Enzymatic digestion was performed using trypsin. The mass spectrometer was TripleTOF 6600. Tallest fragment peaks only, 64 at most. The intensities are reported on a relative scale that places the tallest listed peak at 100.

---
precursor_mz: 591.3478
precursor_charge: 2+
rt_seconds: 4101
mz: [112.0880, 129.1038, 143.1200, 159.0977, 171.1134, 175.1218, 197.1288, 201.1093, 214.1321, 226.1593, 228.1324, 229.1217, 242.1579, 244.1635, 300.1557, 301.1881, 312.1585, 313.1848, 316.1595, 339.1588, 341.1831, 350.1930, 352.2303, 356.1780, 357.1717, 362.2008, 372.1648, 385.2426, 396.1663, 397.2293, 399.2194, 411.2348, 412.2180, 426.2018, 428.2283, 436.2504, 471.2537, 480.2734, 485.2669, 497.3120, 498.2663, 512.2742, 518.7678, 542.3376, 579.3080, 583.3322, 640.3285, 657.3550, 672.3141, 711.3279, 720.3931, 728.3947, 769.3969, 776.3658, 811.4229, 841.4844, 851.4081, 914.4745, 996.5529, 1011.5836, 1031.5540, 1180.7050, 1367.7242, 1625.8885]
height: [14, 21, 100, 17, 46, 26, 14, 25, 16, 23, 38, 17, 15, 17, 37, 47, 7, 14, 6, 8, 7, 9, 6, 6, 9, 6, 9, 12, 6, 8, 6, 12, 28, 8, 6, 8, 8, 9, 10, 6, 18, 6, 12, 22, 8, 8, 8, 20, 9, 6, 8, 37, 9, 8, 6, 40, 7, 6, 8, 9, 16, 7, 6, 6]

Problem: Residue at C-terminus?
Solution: Lysine, i.e. K.

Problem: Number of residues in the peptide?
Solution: It contains 12 residues.

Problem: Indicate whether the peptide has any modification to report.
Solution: Modifications to report: none.

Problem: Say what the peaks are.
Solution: 244.1635: y2+, 301.1881: y3+, 542.3376: y5+, 657.3550: y6+, 728.3947: y7+, 841.4844: y8+, 1011.5836: y10+, 171.1134: b2+, 228.1324: b3+, 129.1038: y1-H2O+, 411.2348: y4-H2O+, 412.2180: y4-NH3+, 640.3285: y6-NH3+, 143.1200: a2+, 300.1557: LAD internal

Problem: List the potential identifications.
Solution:
#1 AVGILADLQGPK (prob. 0.99)

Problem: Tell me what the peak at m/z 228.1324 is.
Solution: The ion b3+ accounts for m/z 228.1324: the first 3 residues (AVG), charge 1+.

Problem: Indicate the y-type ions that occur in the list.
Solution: y2, y3, y5, y6, y7, y8 and y10.